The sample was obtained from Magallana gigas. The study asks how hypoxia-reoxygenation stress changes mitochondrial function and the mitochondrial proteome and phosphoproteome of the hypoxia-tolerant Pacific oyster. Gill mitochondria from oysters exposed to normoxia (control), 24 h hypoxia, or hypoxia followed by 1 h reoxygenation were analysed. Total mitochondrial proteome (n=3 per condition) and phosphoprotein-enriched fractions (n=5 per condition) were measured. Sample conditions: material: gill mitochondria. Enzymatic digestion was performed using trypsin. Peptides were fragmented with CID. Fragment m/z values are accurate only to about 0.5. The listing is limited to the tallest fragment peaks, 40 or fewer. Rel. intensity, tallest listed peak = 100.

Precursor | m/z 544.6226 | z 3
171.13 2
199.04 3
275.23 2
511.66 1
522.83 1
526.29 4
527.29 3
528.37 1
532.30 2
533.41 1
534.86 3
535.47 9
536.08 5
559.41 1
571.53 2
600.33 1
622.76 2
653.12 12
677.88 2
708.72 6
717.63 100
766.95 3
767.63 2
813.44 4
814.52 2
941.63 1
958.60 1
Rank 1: VVEYRPTVEQQQR
Est. probability: 0.90
Mods: none
Molecular formula: C70H114N22O23
Monoisotopic mass: 1630.8427 Da
Error: +2.0 ppm
Explained intensity: 68%
Backbone bonds with an ion: 4 of 12
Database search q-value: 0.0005
Peaks accounted for: {"199.04": "b2", "571.53": "y9++", "653.12": "y10++", "717.63": "y11++", "766.95": "y12++"}